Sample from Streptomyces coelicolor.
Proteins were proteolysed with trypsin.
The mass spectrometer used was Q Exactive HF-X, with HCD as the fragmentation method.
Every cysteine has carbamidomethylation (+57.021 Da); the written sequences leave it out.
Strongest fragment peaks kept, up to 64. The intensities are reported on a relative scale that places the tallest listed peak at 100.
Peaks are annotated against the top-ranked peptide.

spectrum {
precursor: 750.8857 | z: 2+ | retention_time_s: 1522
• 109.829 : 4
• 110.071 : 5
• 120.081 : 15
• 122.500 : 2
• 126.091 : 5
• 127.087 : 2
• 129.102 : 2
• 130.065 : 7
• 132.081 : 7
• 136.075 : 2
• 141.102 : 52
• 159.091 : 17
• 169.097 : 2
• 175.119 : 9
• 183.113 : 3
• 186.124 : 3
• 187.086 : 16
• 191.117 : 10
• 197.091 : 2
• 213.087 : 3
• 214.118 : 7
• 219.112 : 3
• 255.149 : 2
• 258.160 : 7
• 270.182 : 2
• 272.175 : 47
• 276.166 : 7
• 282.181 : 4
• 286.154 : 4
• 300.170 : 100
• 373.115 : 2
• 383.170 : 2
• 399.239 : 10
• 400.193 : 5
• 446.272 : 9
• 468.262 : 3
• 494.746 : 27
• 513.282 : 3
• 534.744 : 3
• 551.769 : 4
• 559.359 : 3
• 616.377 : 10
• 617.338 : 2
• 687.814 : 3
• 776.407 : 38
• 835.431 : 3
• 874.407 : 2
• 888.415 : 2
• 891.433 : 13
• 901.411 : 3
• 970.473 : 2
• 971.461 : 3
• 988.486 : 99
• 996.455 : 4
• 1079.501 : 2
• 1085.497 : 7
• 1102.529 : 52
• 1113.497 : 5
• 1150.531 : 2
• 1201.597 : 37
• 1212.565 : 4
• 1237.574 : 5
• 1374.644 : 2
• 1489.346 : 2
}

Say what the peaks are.
175.12 y1
276.17 y2
446.27 y3
559.36 y4
616.38 y5
776.41 y6
891.43 y7
988.49 y8
494.75 y8(2+)
1102.53 y9
551.77 y9(2+)
1201.60 y10
300.17 b2
399.24 b3
513.28 b4
874.41 y7-17
970.47 y8-18
971.46 y8-17
1085.50 y9-17
272.18 a2
186.12 internal VN-28
213.09 internal PD
214.12 internal VN
258.16 internal WV-28
286.15 internal WV
373.12 internal PDC
126.09 imm(K(ac)-17)
159.09 imm(W)

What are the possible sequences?
  LWVNPDCGLK(ac)TR [0.99]

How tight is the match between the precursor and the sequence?
Computed m/z 750.8850, giving +0.9 ppm error.

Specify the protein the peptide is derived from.
5-methyltetrahydropteroyltriglutamate--homocysteine methyltransferase (metE, Q93J59), residues 735 to 746.

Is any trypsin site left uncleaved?
Zero missed sites.